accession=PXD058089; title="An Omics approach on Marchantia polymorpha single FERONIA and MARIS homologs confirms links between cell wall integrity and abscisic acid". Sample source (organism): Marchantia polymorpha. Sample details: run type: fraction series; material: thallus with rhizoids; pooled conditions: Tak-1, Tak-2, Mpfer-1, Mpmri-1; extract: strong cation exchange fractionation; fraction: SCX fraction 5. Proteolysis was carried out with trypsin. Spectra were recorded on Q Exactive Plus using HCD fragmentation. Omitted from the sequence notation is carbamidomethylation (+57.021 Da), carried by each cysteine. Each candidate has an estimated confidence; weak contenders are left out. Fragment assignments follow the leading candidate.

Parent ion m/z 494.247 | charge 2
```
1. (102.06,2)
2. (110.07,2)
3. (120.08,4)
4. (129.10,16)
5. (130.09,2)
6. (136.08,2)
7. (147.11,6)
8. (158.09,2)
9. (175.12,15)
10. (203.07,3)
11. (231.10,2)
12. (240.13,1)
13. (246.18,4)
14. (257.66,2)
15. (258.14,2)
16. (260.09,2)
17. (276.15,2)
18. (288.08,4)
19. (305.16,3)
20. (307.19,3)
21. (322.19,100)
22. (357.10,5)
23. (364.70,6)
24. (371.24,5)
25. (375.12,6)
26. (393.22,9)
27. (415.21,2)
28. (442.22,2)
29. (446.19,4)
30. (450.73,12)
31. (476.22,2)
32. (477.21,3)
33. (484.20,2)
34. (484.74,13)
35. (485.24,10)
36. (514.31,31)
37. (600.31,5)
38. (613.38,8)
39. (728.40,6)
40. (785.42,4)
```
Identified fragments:
* 158.09 = y1-NH3
* 175.12 = y1
* 203.07 = b2
* 257.66 = y4²⁺
* 260.09 = b3
* 288.08 = internal-N(deam)GD
* 307.19 = y5²⁺
* 357.10 = b4-H2O
* 364.70 = y6²⁺
* 375.12 = b4
* 393.22 = y7²⁺
* 442.22 = y8-NH3²⁺
* 450.73 = y8²⁺
* 485.24 = p-H2O²⁺
* 514.31 = y4
* 613.38 = y5
* 728.40 = y6
* 785.42 = y7
Peptide call: SN(deam)GDVPNKR [near certain]
Molecular formula: C39H66N14O16
Share of listed intensity explained: 41%
Cleavages seen: 6 of 8
From protein: BAT2 N-terminal domain-containing protein (AXG93_1487s1160, A0A176WN51)
Residues: 1384-1392
Precursor neutral mass: 986.479 Da
Stretches of unproven order: P6-K8